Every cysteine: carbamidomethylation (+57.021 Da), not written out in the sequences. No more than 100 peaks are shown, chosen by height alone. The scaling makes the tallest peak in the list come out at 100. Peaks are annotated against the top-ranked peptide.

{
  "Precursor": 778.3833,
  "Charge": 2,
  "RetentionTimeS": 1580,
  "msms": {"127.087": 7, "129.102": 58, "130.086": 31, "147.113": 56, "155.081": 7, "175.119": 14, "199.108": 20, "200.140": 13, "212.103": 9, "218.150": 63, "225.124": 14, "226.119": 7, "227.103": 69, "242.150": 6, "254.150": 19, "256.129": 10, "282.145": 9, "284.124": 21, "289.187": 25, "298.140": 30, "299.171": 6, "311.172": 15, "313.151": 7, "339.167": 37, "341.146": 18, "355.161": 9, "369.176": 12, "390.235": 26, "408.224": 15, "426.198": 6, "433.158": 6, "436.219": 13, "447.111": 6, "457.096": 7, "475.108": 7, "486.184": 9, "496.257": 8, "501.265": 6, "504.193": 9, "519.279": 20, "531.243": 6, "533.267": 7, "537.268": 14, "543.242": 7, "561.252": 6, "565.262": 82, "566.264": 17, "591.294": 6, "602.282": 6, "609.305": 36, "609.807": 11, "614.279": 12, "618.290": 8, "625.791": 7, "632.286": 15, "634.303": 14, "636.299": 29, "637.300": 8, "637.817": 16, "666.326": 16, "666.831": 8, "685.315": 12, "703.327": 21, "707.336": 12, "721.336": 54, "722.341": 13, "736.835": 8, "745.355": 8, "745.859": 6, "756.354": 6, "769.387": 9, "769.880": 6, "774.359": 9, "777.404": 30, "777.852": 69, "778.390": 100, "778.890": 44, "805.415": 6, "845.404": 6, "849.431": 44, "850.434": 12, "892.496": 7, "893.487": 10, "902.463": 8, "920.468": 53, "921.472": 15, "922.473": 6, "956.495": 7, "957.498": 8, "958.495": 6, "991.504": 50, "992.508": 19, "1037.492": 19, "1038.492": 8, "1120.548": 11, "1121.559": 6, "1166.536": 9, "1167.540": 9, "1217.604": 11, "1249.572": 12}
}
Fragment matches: 147.113 y1 | 218.150 y2 | 289.187 y3 | 390.235 y4 | 519.279 y5 | 634.303 y6 | 721.336 y7 | 849.431 y8 | 920.468 y9 | 991.504 y10 | 496.257 y10++ | 1120.548 y11 | 1217.604 y12 | 609.305 y12++ | 637.817 y13++ | 666.326 y14++ | 225.124 b2 | 282.145 b3 | 339.167 b4 | 436.219 b5 | 565.262 b6 | 636.299 b7 | 707.336 b8 | 1037.492 b11 | 1166.536 b12 | 129.102 y1-H2O | 130.086 y1-NH3 | 200.140 y2-H2O | 501.265 y5-H2O | 703.327 y7-H2O | 902.463 y9-H2O | 618.290 b7-H2O | 1249.572 b13-H2O | 254.150 a3 | 311.172 a4 | 408.224 a5 | 537.268 a6 | 127.087 internal GP-CO | 155.081 internal GP | 199.108 internal PE-CO | 212.103 internal GGP | 227.103 internal PE | 284.124 internal GPE | 298.140 internal PEA | 341.146 internal GGPE | 355.161 internal GPEA | 369.176 internal PEAA | 433.158 internal SDET | 566.264 b6 M+1 | 609.807 y12++ M+1 | 637.300 b7 M+1 | 666.831 y14++ M+1 | 722.341 y7 M+1 | 850.434 y8 M+1 | 921.472 y9 M+1 | 922.473 y9 M+2 | 992.508 y10 M+1 | 1038.492 b11 M+1 | 1121.559 y11 M+1 | 1167.540 b12 M+1
Peptide matches:
1. (pyro)-QLGGPEAAKSDETAAK [0.99]
Modifications: cyclisation to pyroglutamate on the N-terminus; Monoisotopic mass: 1554.7526 Da; Precursor error: -0.3 ppm; Intensity explained: 71%; Backbone bonds with an ion: 14 of 15; Measured neutral mass: 1554.752 Da

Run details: Sample origin: Homo sapiens. Sample details: clinical group: histologically normal; time: fetal; material: heart; extract: basic reversed-phase peptide fractionation; method: basic reversed-phase fractionation, LTQ Orbitrap Elite; fraction: 01. Fragment ions were generated by HCD.